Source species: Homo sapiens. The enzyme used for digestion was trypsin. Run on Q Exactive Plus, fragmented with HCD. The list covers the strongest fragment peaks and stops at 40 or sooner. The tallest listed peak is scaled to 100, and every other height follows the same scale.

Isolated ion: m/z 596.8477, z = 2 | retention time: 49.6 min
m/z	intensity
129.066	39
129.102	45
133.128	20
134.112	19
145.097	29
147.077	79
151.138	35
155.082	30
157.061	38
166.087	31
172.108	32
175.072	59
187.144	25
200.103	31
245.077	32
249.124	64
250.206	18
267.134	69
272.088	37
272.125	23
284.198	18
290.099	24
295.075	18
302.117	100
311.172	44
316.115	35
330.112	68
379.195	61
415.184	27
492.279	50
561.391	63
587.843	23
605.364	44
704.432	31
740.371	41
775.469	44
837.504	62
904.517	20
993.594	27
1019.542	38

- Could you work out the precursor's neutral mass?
  It is 1191.681 Da, since (m/z − 1.00728) × 2 gives that value.

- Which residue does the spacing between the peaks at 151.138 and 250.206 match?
  Spacing 99.068 -> valine (V), residue mass 99.068.

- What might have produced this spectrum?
  QAGVFEPTIVK[Label:2H(4)]
Probability: 0.99
Close rivals: none

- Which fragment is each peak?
  561.391 y5 | 837.504 y7 | 151.138 y1 | 172.108 a2 | 200.103 b2 | 993.594 y9 | 587.843 precursor-H2O(2+) | 133.128 y1-H2O | 134.112 y1-NH3 | 250.206 y2

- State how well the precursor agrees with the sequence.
  From the calculated m/z, 596.8473, an error of +0.6 ppm follows.